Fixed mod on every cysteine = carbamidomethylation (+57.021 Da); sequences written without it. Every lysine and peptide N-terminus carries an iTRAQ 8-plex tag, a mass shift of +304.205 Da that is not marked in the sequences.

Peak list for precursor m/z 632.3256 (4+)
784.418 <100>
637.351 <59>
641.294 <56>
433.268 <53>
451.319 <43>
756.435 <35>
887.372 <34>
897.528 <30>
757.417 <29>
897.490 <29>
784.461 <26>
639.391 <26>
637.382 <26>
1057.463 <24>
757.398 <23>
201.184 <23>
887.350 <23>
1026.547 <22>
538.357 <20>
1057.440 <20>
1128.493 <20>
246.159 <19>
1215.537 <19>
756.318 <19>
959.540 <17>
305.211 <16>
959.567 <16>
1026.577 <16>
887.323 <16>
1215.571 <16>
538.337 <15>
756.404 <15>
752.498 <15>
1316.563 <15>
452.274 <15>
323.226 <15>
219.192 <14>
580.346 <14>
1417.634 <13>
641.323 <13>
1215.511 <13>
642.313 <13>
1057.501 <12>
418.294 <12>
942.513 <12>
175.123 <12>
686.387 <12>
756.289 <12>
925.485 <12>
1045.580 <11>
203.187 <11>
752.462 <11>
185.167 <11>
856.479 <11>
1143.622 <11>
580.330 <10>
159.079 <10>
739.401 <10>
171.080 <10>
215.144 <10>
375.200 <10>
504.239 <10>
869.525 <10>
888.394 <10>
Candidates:
1. QFGFIVLTTSAGIMDHEEAR - confident
Molecular formula: C105[13C]7H176N29[15N]O34S; Calculated mass: 2525.2891 Da; Backbone bonds with an ion: 16 of 19; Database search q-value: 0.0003; Protein: Small ribosomal subunit protein uS8 (RPS15A, A0ABI7XCL7); Taxon: Felis catus
Fragment annotation:
y(2) 246.159
y(3) 375.200
y(4) 504.239
y(5) 641.294
y(6) 756.318
y(7) 887.372
y(9) 1057.463
y(10) 1128.493
y(11) 1215.537
y(12) 1316.563
y(13) 1417.634
b(1) 433.268
b(2) 580.346
b(3) 637.351
b(4) 784.418
b(5) 897.528
a(4) 756.435
intact tag 305.211

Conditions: Organism(s): Felis catus. Recorded for this sample: time: 7 days post-infection. The proteins were cleaved with trypsin. Data were collected on TripleTOF 5600.